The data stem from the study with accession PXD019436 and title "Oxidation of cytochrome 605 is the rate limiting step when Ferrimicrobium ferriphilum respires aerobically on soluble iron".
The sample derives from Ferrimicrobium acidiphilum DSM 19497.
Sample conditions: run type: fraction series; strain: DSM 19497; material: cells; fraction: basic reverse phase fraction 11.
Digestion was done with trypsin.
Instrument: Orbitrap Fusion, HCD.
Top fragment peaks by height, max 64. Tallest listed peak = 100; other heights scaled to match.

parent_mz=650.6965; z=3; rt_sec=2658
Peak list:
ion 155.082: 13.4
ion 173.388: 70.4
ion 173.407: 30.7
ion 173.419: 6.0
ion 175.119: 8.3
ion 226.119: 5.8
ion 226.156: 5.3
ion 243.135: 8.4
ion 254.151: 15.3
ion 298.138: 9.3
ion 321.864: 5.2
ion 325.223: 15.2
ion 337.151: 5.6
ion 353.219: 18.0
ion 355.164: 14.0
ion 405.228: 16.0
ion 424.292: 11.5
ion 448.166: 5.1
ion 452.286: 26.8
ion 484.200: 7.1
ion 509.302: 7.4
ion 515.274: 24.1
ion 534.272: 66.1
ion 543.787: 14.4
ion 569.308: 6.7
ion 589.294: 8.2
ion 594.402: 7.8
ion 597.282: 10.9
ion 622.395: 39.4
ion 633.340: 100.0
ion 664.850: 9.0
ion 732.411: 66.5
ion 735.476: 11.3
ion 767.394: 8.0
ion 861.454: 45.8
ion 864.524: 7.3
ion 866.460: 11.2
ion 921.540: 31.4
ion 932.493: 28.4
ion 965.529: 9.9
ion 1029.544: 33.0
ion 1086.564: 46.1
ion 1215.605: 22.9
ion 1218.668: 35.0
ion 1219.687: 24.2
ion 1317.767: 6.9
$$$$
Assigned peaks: 155.08 b2; 175.12 y1; 226.12 GPA internal; 226.16 a3; 243.14 IE internal; 254.15 b3; 298.14 PAQ[Deamidated] internal; 325.22 a4; 353.22 b4; 355.16 EGPA internal; 405.23 y3; 424.29 a5; 452.29 b5; 509.30 b6; 515.27 y9++; 534.27 y4; 543.79 y10++; 594.40 a7; 622.40 b7; 633.34 y5; 664.85 y12++; 732.41 y6; 735.48 b8; 861.45 y7; 864.52 b9; 921.54 b10; 932.49 y8; 1029.54 y9; 1086.56 y10; 1215.61 y11; 1218.67 b13
Candidate: GPVVVGIIEGPAQ[Deamidated]VVEMVR
Conf.: near certain
Alternatives: none
Share of listed intensity explained: 78%
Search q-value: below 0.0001
Organism: Ferrimicrobium acidiphilum
Neutral mass: 1949.068 Da
Order taken from the database: G1-P2, M17-V18